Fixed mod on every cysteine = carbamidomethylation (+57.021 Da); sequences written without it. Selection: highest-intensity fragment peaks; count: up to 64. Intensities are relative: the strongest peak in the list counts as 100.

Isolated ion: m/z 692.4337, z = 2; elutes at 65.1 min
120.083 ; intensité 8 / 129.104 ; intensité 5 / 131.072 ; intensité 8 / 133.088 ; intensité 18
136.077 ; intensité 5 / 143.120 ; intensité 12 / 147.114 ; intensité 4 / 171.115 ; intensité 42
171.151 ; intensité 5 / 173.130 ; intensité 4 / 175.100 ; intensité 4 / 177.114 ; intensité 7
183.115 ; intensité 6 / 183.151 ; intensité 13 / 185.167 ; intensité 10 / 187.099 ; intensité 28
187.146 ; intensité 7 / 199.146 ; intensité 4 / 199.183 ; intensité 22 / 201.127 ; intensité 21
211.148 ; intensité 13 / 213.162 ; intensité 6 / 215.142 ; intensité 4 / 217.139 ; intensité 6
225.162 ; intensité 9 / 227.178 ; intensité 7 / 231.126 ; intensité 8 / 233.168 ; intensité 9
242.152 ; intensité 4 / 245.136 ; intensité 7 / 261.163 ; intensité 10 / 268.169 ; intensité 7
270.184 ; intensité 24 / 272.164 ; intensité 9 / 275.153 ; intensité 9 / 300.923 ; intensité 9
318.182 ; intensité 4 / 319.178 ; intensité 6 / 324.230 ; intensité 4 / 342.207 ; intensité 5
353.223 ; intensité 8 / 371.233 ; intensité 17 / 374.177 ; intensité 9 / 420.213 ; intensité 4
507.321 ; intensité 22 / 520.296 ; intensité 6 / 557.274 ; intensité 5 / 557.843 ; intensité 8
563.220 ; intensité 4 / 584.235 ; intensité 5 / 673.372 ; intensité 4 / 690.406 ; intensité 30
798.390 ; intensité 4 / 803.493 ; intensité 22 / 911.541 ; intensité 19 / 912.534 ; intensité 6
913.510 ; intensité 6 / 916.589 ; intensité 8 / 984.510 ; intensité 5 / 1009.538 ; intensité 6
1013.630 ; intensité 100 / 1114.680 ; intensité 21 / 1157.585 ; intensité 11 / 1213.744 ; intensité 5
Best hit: VAVTPIIGILTMR
Confidence: 99%
Also possible: none close
Modified residues: none
Elemental formula: C63H114N16O16S
Monoisotopic mass: 1382.8319 Da
Intensity explained: 59%
Bond coverage: 6 of 12
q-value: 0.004
Termini: one end was not made by the enzyme
Order not shown by the fragments: V1-A2, P5-I6, G8-I9, L10-R13
Matched peaks: a2 143.120 | b2 171.115 | int(VT-CO) 173.130 | int(VT-H2O) 183.115 | int(PI-CO) 183.151 | int(LT-CO) 187.146 | int(II-CO) 199.183 | int(VT) 201.127 | int(PI) 211.148 | int(LT) 215.142 | int(II) 227.178 | b3 270.184 | int(AVT) 272.164 | int(PII) 324.230 | b4-H2O 353.223 | b4 371.233 | y9^2 507.321 | y4 520.296 | y10^2 557.843 | y6-NH3 673.372 | y6 690.406 | y7 803.493 | y9 1013.630 | y10 1114.680 | y11 1213.744

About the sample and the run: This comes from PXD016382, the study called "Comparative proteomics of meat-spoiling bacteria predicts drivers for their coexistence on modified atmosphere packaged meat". The sample: material: bacterial cells; medium: meat simulation medium; time: exponential growth phase. Proteins were digested with trypsin. Mass spectrometer: Q Exactive HF-X. Fragmentation method: HCD.